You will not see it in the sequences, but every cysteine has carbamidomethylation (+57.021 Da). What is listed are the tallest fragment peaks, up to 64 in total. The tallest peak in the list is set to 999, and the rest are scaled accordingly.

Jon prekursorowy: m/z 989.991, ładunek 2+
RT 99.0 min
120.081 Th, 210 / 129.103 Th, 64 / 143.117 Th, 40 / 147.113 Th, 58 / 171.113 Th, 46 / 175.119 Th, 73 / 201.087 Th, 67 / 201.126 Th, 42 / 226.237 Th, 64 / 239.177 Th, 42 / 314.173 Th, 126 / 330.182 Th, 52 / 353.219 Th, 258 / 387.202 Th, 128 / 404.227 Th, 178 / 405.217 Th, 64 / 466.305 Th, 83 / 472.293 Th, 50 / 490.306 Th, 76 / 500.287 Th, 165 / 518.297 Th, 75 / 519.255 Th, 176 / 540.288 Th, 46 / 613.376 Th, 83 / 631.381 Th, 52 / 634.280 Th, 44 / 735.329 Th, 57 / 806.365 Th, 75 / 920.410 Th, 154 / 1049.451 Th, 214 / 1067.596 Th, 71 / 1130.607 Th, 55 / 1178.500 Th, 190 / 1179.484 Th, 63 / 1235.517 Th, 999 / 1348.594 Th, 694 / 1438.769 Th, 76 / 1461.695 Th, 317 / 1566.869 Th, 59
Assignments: 120.081: imm F; 143.117: a2; 171.113: b2; 175.119: y1; 201.126: int SL; 387.202: b4-H2O; 404.227: y3; 405.217: b4; 490.306: a5; 500.287: b5-H2O; 518.297: b5; 519.255: y4; 613.376: b6-H2O; 631.381: b6; 634.280: y5; 735.329: y6; 806.365: y7; 920.410: y8; 1049.451: y9; 1178.500: y10; 1235.517: y11; 1348.594: y12; 1461.695: y13
Putative IDs:
- GLFSLILGEENATDDTQR: 99%
PTMs: none; Chemical formula: C84H135N23O32; Intensity explained: 77%; Protein: ER membrane protein complex subunit 3 (A0A3Q7GNK9); Residues: 225-242; Precursor neutral mass: 1977.967 Da; Order taken from the database: G1-L2, F3-S4, T16-Q17
Looks chimeric with: AEIVKEELFAPVLYVMK, charge 2, m/z 990.05; its peaks: 147.113: y1; 201.087: b2; 314.173: b3; 540.288: y4; 1067.596: y9; 1130.607: b10; 1438.769: y12; 1566.869: y13

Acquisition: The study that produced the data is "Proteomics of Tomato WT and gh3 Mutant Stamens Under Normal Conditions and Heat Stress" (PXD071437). The sample material stems from Solanum lycopersicum. Sample conditions: strain: Micro-Tom; material: stamens from 10 mm floral buds. Enzyme: trypsin. Acquired on Q Exactive.